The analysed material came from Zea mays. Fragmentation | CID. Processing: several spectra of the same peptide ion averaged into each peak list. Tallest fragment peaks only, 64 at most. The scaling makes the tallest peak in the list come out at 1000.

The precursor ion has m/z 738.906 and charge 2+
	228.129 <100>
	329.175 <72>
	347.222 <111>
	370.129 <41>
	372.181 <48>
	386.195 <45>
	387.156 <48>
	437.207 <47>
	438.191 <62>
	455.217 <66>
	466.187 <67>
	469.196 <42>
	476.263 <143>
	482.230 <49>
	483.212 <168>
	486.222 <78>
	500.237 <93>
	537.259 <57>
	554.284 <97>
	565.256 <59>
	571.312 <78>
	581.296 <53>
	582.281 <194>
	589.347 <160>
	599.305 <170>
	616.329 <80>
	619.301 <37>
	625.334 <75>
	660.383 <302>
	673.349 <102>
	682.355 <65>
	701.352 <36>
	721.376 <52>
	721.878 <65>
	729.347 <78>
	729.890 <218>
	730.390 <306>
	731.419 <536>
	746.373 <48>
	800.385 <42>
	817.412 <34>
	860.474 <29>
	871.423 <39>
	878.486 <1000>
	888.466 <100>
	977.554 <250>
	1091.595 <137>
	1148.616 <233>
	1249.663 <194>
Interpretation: LNTGNVFAALESLK - 99%
Mods: none | Chemical formula: C66H109N17O21 | Share of listed intensity explained: 85% | Cleavages seen: 11 of 13
Fragment assignments: 228.13 b2+; 329.18 b3+; 347.22 y3+; 372.18 TGNV internal; 386.20 b4+; 387.16 NTGN internal; 476.26 y4+; 482.23 b5-H2O+; 483.21 b5-NH3+; 500.24 b5+; 571.31 a6+; 581.30 b6-H2O+; 582.28 b6-NH3+; 589.35 y5+; 599.31 b6+; 616.33 y12-H2O++; 625.33 y12++; 660.38 y6+; 673.35 y13-H2O++; 682.36 y13++; 729.35 b7-NH3+; 729.89 prec-H2O++; 730.39 prec-NH3++; 731.42 y7+; 746.37 b7+; 800.39 b8-NH3+; 817.41 b8+; 860.47 y8-H2O+; 871.42 b9-NH3+; 878.49 y8+; 977.55 y9+; 1091.60 y10+; 1148.62 y11+; 1249.66 y12+